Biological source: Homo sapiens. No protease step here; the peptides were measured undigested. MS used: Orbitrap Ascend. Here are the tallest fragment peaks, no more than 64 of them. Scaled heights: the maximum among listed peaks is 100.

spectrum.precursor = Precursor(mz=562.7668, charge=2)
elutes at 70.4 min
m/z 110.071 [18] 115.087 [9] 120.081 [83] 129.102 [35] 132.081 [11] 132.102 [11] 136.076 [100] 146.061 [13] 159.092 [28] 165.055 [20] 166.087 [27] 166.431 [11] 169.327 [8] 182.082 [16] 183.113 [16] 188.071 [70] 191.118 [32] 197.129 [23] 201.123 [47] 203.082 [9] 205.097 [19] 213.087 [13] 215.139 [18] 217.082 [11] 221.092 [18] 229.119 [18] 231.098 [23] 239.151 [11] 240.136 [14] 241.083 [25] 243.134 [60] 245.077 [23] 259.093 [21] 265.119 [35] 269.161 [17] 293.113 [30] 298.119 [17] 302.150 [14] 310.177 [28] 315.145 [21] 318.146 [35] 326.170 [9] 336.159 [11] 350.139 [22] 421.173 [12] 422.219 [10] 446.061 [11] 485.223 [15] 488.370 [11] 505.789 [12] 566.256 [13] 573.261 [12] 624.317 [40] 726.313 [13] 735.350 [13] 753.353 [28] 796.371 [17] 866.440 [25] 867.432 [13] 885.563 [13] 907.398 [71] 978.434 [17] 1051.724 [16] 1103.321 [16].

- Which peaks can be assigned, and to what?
  182.082 is y1, 310.177 is y2, 624.317 is y4, 753.353 is y5, 866.440 is y6, 259.093 is b2, 735.350 is y5-H2O, 241.083 is b2-H2O, 231.098 is a2, 136.076 is immonium Y, 159.092 is immonium W

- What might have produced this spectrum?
  EELEWQKY [confident, 99%]

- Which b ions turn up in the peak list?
  b2.

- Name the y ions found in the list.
  y1, y2, y4, y5 and y6.

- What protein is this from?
  Ribonuclease 3 (DROSHA, Q9NRR4), residues 726 to 733.

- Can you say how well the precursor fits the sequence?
  +0.4 ppm, based on a calculated m/z of 562.7666.